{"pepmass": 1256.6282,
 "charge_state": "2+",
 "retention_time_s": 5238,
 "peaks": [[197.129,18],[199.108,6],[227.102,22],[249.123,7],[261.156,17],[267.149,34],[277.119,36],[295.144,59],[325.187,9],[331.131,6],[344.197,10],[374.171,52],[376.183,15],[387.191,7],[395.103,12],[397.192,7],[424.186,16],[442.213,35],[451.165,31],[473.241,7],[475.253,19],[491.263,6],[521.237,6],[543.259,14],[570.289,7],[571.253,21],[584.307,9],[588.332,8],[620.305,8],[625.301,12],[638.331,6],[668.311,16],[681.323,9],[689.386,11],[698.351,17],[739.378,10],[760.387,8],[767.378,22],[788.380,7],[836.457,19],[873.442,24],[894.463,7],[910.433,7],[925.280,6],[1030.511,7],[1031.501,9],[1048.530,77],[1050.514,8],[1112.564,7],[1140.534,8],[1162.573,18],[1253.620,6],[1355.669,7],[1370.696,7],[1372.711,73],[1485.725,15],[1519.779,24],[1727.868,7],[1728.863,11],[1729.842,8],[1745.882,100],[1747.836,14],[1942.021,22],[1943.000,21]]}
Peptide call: FFFEPVPEFPLNPN[+0.9840]FTIVDNK 95%
Modified residues: deamidation on N14; Mass error: +2.2 ppm; Share of listed intensity explained: 81%; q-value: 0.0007; Precursor neutral mass: 2511.242 Da; Residues whose order the peaks leave open: P7-E8, P13-N14, N20-K21
Ion assignments: y2 at 261.156, y3 at 376.183, y4 at 475.253, y5 at 588.332, y6 at 689.386, y7 at 836.457, y9 at 1048.530, y10 at 1162.573, y11(2+) at 638.331, y12 at 1372.711, y13 at 1519.779, y13(2+) at 760.387, y15 at 1745.882, y15(2+) at 873.442, y17 at 1942.021, b2 at 295.144, b3 at 442.213, b4 at 571.253, b5 at 668.311, b6 at 767.378, b9 at 1140.534, y9-18 at 1030.511, y9-17 at 1031.501, y12-17 at 1355.669, y15-18 at 1727.868, y15-17 at 1728.863, a2 at 267.149, a4 at 543.259, a6 at 739.378, internal-PV at 197.129, internal-EP-28 at 199.108, internal-EP at 227.102, internal-FT at 249.123, internal-FE at 277.119, internal-PLN at 325.187, internal-FEP at 374.171, internal-FFE at 424.186, internal-FEPV at 473.241, internal-FFEP at 521.237, internal-PVPEF at 570.289, internal-PEFPL at 584.307, internal-PEFPLN at 698.351

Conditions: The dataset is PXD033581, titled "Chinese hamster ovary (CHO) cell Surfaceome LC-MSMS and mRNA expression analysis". The biological source of the sample is Cricetulus griseus. The study characterises the cell surface proteome (surfaceome) of Chinese hamster ovary (CHO) production cells by cell surface capture of N-glycoproteins, combined with mRNA expression data, to find growth and survival signaling receptors and ligands. It is a descriptive inventory without experimental groups. Sample conditions: strain: CHO cells; material: cells; extract: cell surface capture N-glycopeptides (biotin hydrazide, streptavidin, PNGaseF release). Enzyme: trypsin. What were the spectra measured on? Q Exactive HF-X.